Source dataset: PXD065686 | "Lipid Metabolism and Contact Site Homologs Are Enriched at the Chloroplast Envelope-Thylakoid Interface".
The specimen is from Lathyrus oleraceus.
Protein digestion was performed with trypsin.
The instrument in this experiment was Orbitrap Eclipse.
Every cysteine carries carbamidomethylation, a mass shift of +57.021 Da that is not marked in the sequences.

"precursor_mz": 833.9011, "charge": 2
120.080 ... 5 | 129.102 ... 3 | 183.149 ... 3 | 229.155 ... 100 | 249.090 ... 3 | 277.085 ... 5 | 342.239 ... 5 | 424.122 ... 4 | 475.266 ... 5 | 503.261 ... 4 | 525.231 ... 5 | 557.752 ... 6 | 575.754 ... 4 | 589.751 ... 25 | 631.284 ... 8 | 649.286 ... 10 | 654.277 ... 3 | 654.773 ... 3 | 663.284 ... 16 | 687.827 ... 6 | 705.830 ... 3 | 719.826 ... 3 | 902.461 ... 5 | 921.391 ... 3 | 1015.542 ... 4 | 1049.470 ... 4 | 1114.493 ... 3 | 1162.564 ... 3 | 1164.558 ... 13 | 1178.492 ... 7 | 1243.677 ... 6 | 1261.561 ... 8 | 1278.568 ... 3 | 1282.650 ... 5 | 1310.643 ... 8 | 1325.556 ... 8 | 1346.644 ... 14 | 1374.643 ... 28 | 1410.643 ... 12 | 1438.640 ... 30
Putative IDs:
1. M(ox)EM(ox)GGNLRQEFLPL	99%
Modified residues: oxidation on M1 and oxidation on M3 | Precursor mass error: +1.3 ppm | Matched intensity: 72% | Bonds covered: 7 of 13 | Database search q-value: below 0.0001 | Source protein: ABC transporter I member 11 (KIW84_035469, A0A9D4Y1D5)
Ions assigned:
| m/z | ion |
|---|---|
| 120.08 | imm(F) |
| 229.16 | y2 |
| 249.09 | a2 |
| 277.09 | b2 |
| 342.24 | y3 |
| 424.12 | b3 |
| 525.23 | b9(2+) |
| 589.75 | b10(2+) |
| 654.28 | b11-H2O(2+) |
| 654.77 | b11-NH3(2+) |
| 663.28 | b11(2+) |
| 719.83 | b12(2+) |
| 921.39 | b8 |
| 1114.49 | b10-CH4SO |
| 1178.49 | b10 |
| 1243.68 | y11 |
| 1261.56 | b11-CH4SO |
| 1325.56 | b11 |
| 1374.64 | b12-CH4SO |
| 1410.64 | a12 |
| 1438.64 | b12 |